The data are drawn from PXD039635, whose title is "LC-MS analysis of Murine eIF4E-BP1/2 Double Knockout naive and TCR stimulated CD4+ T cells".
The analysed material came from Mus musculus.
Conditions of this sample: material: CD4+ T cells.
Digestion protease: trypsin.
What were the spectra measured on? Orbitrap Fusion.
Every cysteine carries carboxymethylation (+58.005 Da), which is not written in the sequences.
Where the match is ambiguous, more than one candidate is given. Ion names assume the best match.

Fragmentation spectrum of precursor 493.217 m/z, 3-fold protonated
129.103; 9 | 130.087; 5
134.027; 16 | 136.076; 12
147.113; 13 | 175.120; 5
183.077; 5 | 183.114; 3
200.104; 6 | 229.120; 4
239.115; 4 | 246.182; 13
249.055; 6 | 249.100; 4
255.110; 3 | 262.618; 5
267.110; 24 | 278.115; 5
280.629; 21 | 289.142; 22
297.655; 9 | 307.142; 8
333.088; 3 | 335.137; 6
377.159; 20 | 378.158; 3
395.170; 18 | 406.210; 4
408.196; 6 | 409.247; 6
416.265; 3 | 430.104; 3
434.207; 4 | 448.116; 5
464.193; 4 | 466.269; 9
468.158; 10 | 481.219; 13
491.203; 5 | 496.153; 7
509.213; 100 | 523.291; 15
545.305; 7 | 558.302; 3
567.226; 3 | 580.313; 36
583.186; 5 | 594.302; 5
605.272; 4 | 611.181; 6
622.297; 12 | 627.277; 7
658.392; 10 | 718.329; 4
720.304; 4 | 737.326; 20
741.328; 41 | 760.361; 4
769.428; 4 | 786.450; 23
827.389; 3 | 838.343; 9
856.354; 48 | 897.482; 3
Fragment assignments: 129.103 (y1-H2O), 130.087 (y1-NH3), 136.076 (Imm-Y), 147.113 (y1), 229.120 (internal-ID), 239.115 (a2), 246.182 (y2), 249.100 (b2-H2O), 255.110 (b4++), 267.110 (b2), 278.115 (internal-GGY), 333.088 (internal-CGGG), 335.137 (internal-GGGY), 377.159 (b3-H2O), 395.170 (b3), 409.247 (y3), 466.269 (y4), 481.219 (a4), 491.203 (b4-H2O), 509.213 (b4), 523.291 (y5), 580.313 (y6), 594.302 (a5), 605.272 (b5-NH3), 622.297 (b5), 720.304 (b6-NH3), 737.326 (b6), 741.328 (y7), 838.343 (y8-H2O), 856.354 (y8)
Proposed peptide: HEQNIDCGGGYVK - high
PTMs: only the fixed ones
Calculated monoisotopic mass: 1476.6303 Da
Matched intensity: 67%
Protein match: Calreticulin (Calr, P14211)
Location: 99-111
Species: Mus musculus
Measured neutral mass: 1476.629 Da